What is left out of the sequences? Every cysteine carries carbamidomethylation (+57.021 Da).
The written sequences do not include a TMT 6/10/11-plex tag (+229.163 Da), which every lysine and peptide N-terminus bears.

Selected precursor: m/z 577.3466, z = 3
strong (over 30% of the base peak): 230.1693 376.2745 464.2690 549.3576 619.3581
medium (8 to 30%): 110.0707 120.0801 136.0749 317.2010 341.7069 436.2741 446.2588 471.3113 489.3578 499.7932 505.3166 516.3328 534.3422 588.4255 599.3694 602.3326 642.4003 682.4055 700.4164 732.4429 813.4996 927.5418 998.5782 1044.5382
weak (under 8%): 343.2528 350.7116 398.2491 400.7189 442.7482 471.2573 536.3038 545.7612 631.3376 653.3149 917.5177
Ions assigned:
376.2745: y1 +K
505.3166: y2 +E
619.3581: y3 +N
732.4429: y4 +L
917.5177: y6 +NA
343.2528: b1 +L
471.3113: b2 +Q
599.3694: b3 +Q
700.4164: b4 +T
813.4996: b5 +L
927.5418: b6 +N
998.5782: b7 +A
602.3326: y3-NH3
682.4055: b4-H2O
471.2573: int. QQTL
230.1693: intact tag
Call: LQQTLNALNEK
Certainty: 99%
Molecular formula: C70[13C]8H134N18[15N]2O23 | Bond coverage: 10 of 10 | Protein's organism: Felis catus | Observed mass: 1729.018 Da | Order not fixed by the main ion series: none

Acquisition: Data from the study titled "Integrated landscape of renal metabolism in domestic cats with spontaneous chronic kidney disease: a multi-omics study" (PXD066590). Species of origin: Felis catus. Experimental condition: material: kidney cortex. Cleavage enzyme: trypsin. Tandem mass spectra were obtained on Orbitrap Fusion Lumos.